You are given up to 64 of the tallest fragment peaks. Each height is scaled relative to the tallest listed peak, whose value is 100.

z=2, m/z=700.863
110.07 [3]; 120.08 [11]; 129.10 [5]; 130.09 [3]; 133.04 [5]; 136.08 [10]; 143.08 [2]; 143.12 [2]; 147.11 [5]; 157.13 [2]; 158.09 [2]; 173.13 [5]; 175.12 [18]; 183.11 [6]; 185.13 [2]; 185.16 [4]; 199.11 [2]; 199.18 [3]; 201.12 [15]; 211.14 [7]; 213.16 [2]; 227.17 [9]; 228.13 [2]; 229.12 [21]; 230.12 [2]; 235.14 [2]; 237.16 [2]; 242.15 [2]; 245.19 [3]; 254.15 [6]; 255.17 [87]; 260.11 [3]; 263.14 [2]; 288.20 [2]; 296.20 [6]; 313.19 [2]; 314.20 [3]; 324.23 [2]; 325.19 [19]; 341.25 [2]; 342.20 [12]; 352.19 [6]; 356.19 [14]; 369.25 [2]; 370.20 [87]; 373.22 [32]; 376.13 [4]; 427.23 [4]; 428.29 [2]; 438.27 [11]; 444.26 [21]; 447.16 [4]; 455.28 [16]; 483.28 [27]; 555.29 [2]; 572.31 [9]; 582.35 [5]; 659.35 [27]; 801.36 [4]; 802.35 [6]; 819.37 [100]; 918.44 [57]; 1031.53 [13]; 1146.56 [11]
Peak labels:
819.37  y7
255.17  b2
370.20  b3
918.44  y8
373.22  y3
659.35  y6
483.28  b4
444.26  y4
229.12  internal LD
175.12  y1
455.28  a4
201.12  internal LD-CO
356.19  y3-NH3
1031.53  y9
342.20  a3
1146.56  y10
227.17  a2
572.31  y5
352.19  b3-H2O
802.35  y7-NH3
582.35  b5
133.04  imm. C(cam)
447.16  internal C(+57.02)SQA
185.16  internal LV-CO
801.36  y7-H2O
376.13  internal C(+57.02)SQ
427.23  y4-NH3
260.11  internal VC(+57.02)
213.16  internal LV
237.16  b2-H2O
158.09  y1-NH3
555.29  y5-NH3
199.11  internal PT
Sequence: (+27.99)-LLDLVC(+57.02)SQAPTR [strong, 85%]
PTMs: formylation on the N-terminus and carbamidomethylation on C6; Matched intensity: 82%; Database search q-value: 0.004; Observed mass: 1399.711 Da; Residues whose order the peaks leave open: L1-L2, P10-T11

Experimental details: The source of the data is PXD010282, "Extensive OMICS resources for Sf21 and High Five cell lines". The study covers Spodoptera frugiperda and Trichoplusia ni. The digestion used trypsin. Where isotope peaks gave a fragment's charge, it was converted to its singly charged m/z.